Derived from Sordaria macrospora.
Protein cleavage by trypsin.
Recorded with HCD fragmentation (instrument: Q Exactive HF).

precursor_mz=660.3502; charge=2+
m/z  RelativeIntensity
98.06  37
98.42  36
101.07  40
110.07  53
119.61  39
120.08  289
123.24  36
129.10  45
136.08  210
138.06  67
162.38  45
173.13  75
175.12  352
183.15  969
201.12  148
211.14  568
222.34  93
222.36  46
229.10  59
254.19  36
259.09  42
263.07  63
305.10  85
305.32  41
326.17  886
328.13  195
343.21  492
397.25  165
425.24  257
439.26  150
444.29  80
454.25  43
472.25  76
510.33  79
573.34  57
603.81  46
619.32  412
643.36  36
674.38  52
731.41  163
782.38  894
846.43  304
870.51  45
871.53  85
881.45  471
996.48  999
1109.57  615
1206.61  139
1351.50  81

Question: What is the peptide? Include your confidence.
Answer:
#1 IPLDVYFEPAR (0.90)

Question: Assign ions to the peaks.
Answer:
m/z 175.12: y1
m/z 343.21: y3
m/z 472.25: y4
m/z 619.32: y5
m/z 782.38: y6
m/z 881.45: y7
m/z 996.48: y8
m/z 1109.57: y9
m/z 1206.61: y10
m/z 603.81: y10^2+
m/z 211.14: b2
m/z 439.26: b4
m/z 183.15: a2
m/z 326.17: internal-PLD
m/z 425.24: internal-PLDV
m/z 120.08: immonium F
m/z 136.08: immonium Y

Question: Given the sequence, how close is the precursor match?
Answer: Against the calculated m/z of 660.3533, the error is -4.8 ppm.

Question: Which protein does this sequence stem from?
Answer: Isotrichodermin C-15 hydroxylase (SMACR_01399, A0A8S8ZSR9), residues 498 to 508.